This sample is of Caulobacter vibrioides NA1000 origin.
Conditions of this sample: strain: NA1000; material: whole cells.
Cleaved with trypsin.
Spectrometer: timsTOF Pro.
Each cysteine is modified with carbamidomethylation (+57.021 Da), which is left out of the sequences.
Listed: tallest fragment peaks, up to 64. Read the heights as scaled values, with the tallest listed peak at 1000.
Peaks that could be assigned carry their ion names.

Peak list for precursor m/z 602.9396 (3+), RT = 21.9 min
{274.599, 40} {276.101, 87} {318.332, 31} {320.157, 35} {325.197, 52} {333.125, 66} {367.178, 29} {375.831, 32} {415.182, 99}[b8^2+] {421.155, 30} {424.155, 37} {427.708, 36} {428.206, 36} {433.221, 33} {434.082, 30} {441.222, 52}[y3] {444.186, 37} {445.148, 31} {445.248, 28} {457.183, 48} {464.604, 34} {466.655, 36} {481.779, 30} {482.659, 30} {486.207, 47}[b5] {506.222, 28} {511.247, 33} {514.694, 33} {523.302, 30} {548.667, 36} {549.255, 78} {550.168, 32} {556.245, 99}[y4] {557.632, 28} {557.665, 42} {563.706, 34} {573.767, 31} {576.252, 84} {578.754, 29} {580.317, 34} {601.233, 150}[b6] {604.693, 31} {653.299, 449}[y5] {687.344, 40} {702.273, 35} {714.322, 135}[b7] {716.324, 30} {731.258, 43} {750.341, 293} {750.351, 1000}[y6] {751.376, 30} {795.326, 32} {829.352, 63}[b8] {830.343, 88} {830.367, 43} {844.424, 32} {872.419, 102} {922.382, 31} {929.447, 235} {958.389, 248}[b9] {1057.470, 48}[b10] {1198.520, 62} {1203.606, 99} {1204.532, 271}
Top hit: GGHYADIDEVPPDHER
Match probability: 99%
Elemental formula: C77H111N23O28
Calculated monoisotopic mass: 1805.7969 Da
Error: +0.0 ppm
Backbone bonds with an ion: 9 of 15
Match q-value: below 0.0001
Order not fixed by the main ion series: G1-A5, H14-R16